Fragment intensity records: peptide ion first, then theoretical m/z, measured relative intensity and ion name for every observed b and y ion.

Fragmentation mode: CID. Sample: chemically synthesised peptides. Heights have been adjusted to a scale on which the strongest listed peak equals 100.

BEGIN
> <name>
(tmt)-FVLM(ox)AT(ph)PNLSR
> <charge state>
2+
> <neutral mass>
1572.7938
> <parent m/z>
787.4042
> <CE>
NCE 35
262.151|1 y2
375.235|3 y3
377.239|7 b1
384.176|1 y6^2
476.307|6 b2
489.278|3 y4
586.331|100 y5
589.391|5 b3
599.289|5 y10^2
736.427|6 b4
767.345|3 y6
807.464|2 b5
838.382|1 y7
985.417|2 y8
988.478|1 b6
1085.530|1 b7
1098.501|3 y9
1197.570|6 y10
1199.573|21 b8
1312.657|3 b9
1399.689|2 b10
END

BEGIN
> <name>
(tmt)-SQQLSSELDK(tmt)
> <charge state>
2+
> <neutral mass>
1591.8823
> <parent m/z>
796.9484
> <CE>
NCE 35
317.202|8 b1
376.276|94 y1
445.261|14 b2
491.303|13 y2
573.319|38 b3
574.822|8 y8^2
604.387|26 y3
686.403|33 b4
733.429|9 y4
773.435|18 b5
820.461|20 y5
860.468|8 b6
907.493|48 y6
989.510|30 b7
1020.577|25 y7
1102.594|15 b8
1148.636|10 y8
1217.621|100 b9
1276.695|6 y9
END

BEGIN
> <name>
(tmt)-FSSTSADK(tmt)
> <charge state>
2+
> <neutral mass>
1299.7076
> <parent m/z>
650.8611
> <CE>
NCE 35
375.713|6 y5^2
376.276|94 y1
377.239|23 b1
464.271|12 b2
491.303|8 y2
551.303|8 b3
562.340|20 y3
739.382|36 b5
750.419|10 y5
810.419|7 b6
837.452|12 y6
924.484|38 y7
925.446|100 b7
END

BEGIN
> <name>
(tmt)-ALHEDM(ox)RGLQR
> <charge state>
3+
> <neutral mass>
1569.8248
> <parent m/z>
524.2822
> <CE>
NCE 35
175.119|5 y1
388.713|100 y6^2
414.291|14 b2
446.227|9 y7^2
473.283|5 y4
680.393|9 b4
698.864|9 b10^2
795.420|73 b5
END

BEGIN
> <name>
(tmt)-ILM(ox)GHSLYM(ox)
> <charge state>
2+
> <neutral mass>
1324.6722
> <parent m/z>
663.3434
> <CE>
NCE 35
329.117|31 y2
343.254|2 b1
399.231|17 b5^2
442.201|5 y3
442.747|33 b6^2
456.338|5 b2
499.289|69 b7^2
529.233|7 y4
580.820|100 b8^2
603.374|36 b3
723.313|2 y6
797.454|26 b5
884.486|14 b6
983.432|2 y8
997.570|31 b7
1160.634|5 b8
END

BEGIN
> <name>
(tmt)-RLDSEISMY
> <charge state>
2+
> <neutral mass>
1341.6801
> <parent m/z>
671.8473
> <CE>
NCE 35
313.122|8 y2
351.211|5 b4^2
386.271|5 b1
400.154|4 y3
415.732|42 b5^2
472.274|22 b6^2
499.355|3 b2
513.238|3 y4
515.790|96 b7^2
581.310|100 b8^2
614.382|48 b3
642.280|2 y5
701.414|3 b4
729.312|4 y6
830.457|21 b5
943.541|28 b6
957.423|1 y8
1030.573|29 b7
1161.614|12 b8
END

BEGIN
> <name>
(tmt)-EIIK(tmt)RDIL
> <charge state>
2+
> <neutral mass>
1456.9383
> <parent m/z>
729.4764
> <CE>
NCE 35
359.213|5 b1
437.290|1 y5^2
472.297|5 b2
493.832|5 y6^2
516.314|2 y4
550.374|22 y7^2
585.381|3 b3
607.387|100 b6^2
663.929|23 b7^2
873.572|3 y5
942.639|2 b4
986.656|4 y6
1099.740|6 y7
END